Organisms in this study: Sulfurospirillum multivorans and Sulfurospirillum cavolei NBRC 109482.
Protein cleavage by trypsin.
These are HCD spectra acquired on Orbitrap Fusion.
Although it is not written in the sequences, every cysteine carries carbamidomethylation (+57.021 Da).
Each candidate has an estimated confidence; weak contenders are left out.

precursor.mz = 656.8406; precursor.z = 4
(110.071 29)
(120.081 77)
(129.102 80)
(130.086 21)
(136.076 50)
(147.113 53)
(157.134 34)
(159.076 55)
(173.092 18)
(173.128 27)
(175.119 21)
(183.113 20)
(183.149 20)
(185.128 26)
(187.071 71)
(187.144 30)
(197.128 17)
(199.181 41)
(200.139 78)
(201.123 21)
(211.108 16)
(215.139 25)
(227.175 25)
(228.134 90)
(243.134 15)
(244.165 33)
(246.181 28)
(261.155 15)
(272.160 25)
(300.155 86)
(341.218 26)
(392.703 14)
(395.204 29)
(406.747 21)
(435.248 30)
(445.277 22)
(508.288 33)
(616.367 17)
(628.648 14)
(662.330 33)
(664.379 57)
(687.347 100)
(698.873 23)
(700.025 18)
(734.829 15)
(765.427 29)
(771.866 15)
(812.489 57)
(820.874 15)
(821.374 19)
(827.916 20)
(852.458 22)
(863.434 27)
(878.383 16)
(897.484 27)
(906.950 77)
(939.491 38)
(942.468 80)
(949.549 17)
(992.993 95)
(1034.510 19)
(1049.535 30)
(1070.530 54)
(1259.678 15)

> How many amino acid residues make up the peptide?
24 amino acid residues.

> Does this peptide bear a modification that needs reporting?
No, none.

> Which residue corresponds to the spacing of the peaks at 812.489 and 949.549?
A residue mass of 137.059, that of histidine (H), matches the observed gap of 137.060.

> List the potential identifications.
DAILNLTASAEEHYFHPVAEAVVK (confidence 99%)

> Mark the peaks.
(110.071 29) imm. H
(120.081 77) imm. F
(129.102 80) y1-H2O
(130.086 21) y1-NH3
(136.076 50) imm. Y
(147.113 53) y1
(157.134 34) internal AI-CO
(159.076 55) a2
(173.092 18) internal TA
(173.128 27) y3^2
(175.119 21) none
(183.113 20) none
(183.149 20) none
(185.128 26) internal AI
(187.071 71) b2
(187.144 30) internal LT-CO
(197.128 17) internal PV
(199.181 41) internal IL-CO
(200.139 78) internal LN-CO
(201.123 21) none
(211.108 16) none
(215.139 25) internal LT
(227.175 25) internal IL
(228.134 90) internal LN
(243.134 15) none
(244.165 33) none
(246.181 28) y2
(261.155 15) none
(272.160 25) a3
(300.155 86) b3
(341.218 26) internal ILN
(392.703 14) none
(395.204 29) none
(406.747 21) y8^2
(435.248 30) none
(445.277 22) none
(508.288 33) none
(616.367 17) y6
(628.648 14) y17^3
(662.330 33) y18^3
(664.379 57) none
(687.347 100) none
(698.873 23) y12^2
(700.025 18) y19^3
(734.829 15) none
(765.427 29) none
(771.866 15) none
(812.489 57) y8
(820.874 15) none
(821.374 19) none
(827.916 20) y14^2
(852.458 22) none
(863.434 27) y15^2
(878.383 16) none
(897.484 27) none
(906.950 77) y16^2
(939.491 38) none
(942.468 80) y17^2
(949.549 17) y9
(992.993 95) y18^2
(1034.510 19) none
(1049.535 30) y19^2
(1070.530 54) none
(1259.678 15) y11

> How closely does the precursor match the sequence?
The calculated value is m/z 656.8393, and the resulting error is +1.9 ppm.

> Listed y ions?
y1, y2, y3, y6, y8, y9, y11, y12, y14, y15, y16, y17, y18 and y19.